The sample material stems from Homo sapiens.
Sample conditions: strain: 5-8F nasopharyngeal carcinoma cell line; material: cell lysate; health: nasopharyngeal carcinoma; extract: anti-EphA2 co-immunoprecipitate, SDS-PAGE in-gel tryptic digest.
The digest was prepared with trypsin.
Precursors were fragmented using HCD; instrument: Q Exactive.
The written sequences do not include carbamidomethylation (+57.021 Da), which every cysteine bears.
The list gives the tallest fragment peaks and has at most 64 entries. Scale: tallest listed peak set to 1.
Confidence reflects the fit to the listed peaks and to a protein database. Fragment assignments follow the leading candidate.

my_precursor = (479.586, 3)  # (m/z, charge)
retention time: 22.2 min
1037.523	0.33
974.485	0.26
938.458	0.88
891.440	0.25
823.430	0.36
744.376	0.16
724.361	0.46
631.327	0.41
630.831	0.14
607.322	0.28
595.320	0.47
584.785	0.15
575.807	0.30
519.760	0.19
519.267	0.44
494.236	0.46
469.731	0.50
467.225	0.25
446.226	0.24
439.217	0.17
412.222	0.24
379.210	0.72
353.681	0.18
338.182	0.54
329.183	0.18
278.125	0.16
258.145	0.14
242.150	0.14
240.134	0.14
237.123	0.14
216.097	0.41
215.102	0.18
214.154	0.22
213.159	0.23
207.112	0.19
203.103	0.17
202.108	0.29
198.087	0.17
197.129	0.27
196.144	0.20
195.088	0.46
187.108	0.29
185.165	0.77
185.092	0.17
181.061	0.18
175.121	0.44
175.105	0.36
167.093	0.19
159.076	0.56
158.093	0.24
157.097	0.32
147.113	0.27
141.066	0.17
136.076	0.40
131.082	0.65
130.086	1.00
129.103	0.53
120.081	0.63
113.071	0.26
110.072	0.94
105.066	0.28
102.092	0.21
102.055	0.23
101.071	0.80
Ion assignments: 101.071 is Q immonium, 102.055 is E immonium, 131.082 is a2, 136.076 is Y immonium, 141.066 is b2-H2O, 158.093 is y1-NH3, 159.076 is b2, 175.121 is y1, 329.183 is internal-SQL, 338.182 is y2, 353.681 is y5-H2O^2+, 412.222 is y6^2+, 467.225 is y3, 469.731 is y7^2+, 519.267 is y8^2+, 575.807 is y9^2+, 595.320 is y4, 630.831 is y10-H2O^2+, 631.327 is y10-NH3^2+, 724.361 is y5, 823.430 is y6, 938.458 is y7, 1037.523 is y8
Interpretation: ASQLVDVEKEYR
ID confidence: 99%
Alternative assignments: none close
Chemical formula: C62H101N17O22 | Monoisotopic mass: 1435.7307 Da | Matched intensity: 42% | Bonds covered: 10 of 11 | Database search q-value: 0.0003 | Taxon: Homo sapiens | Observed mass: 1435.736 Da | Order not fixed by the main ion series: A1-S2
Further peaks fit a co-eluting peptide: TTGHM(ox)FHIDFGR (3+, m/z 478.89): 203.103 is b2, 379.210 is y3, 494.236 is y4, 607.322 is y5, 744.376 is y6